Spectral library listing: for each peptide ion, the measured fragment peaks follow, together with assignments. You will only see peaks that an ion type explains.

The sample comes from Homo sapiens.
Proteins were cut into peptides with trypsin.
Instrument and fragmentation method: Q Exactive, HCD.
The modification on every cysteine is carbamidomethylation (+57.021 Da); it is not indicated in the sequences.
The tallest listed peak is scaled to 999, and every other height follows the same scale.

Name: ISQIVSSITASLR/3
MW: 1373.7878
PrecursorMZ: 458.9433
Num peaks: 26
101.07 105 imm Q
173.13 162 a(2)
175.12 178 y(1)
201.13 150 b(2)
216.10 172 int(SQ)
265.16 46 y(5)-18^2
271.18 95 y(2)-17
274.17 57 y(5)^2
311.18 92 b(3)-18
329.19 259 b(3)
358.21 45 y(3)-17
375.24 278 y(3)
414.28 48 a(4)
428.26 134 y(4)-18
442.27 148 b(4)
446.28 440 y(4)
529.31 41 y(5)-18
541.34 58 b(5)
547.33 999 y(5)
610.37 41 b(6)-18
660.41 106 y(6)
697.39 50 b(7)-18
715.41 41 b(7)
747.44 70 y(7)
816.46 50 y(8)-18
834.48 161 y(8)
Est. probability: 0.99

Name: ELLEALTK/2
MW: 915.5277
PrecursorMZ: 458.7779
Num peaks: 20
74.06 34 imm T
84.05 52 imm E-18
84.08 62 imm K-17
86.10 999 imm L/I
102.06 55 a(1)
129.10 107 y(1)-18
130.09 36 y(1)-17
147.12 161 y(1)
215.14 284 a(2)
225.13 46 b(2)-18
230.15 29 y(2)-18
243.14 120 b(2)
248.16 145 y(2)
314.17 53 int(LEA)
337.71 41 y(6)^2
361.25 52 y(3)
432.29 160 y(4)
543.32 60 y(5)-18
561.33 183 y(5)
674.42 164 y(6)
Est. probability: 0.99